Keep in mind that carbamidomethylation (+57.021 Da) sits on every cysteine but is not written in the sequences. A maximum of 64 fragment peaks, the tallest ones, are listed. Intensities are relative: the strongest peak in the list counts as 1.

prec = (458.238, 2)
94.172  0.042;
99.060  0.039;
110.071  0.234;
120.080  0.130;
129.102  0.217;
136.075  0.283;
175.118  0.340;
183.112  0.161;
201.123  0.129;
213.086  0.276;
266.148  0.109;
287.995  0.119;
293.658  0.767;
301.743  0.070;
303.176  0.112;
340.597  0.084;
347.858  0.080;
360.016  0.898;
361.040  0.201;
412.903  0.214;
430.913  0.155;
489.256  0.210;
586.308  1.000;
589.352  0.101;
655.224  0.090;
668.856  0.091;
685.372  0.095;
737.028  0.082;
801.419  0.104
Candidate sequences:
* ETVPWQR (prob. 99%)
Mods: none; Calculated mass: 914.4610 Da; Matched intensity: 48%; Bond coverage: 5 of 6; Protein: Polyketide synthase (pks, Q3L885); Precursor neutral mass: 914.461 Da
What each peak is: 175.118 is y1 | 183.112 is int TV-H2O | 201.123 is int TV | 213.086 is b2-H2O | 293.658 is y4++ | 303.176 is y2 | 489.256 is y3 | 586.308 is y4 | 685.372 is y5

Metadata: The sample is from Mycolicibacterium smegmatis. Sample details: material: cells; genotype: ApeB-FLAG; treatment: anhydrotetracycline induction; dose: 10 ng/mL anhydrotetracycline; time: stationary phase (24 h); medium: Middlebrook 7H9 with 0.2% glycerol and 0.05% Tween 80; extract: anti-FLAG immunoprecipitation eluate. Enzyme used for proteolysis: trypsin. MS instrument: Orbitrap Fusion Lumos | fragmentation: HCD.